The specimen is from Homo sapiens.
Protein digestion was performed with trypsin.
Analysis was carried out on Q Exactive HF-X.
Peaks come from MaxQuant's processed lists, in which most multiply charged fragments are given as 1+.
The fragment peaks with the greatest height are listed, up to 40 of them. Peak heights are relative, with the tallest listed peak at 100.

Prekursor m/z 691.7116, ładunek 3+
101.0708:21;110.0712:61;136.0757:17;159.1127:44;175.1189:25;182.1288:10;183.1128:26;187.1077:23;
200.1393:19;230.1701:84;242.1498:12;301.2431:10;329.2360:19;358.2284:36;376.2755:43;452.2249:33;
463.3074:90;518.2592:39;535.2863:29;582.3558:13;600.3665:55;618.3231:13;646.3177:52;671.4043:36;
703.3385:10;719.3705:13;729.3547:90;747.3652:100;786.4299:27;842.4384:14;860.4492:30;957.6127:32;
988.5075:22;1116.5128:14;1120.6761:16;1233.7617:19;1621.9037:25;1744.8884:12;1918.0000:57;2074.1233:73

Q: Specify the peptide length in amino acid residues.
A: 13 residues.

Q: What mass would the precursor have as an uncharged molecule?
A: The calculation (m/z − 1.00728) × 3 returns 2072.113 Da.

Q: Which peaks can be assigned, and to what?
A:
mz,ion
175.1189,y1
452.2249,y3
1116.5128,y8
1744.8884,y12
329.2360,b1
957.6127,b5
1120.6761,b6
1233.7617,b7
1621.9037,b10
301.2431,a1
136.0757,Y immonium
230.1701,tag ion

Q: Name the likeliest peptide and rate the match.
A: [+229.1629]-VVGK[+229.1629]DYLLC[+57.0215]DYNR [0.99]

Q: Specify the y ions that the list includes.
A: y1, y3, y8 and y12.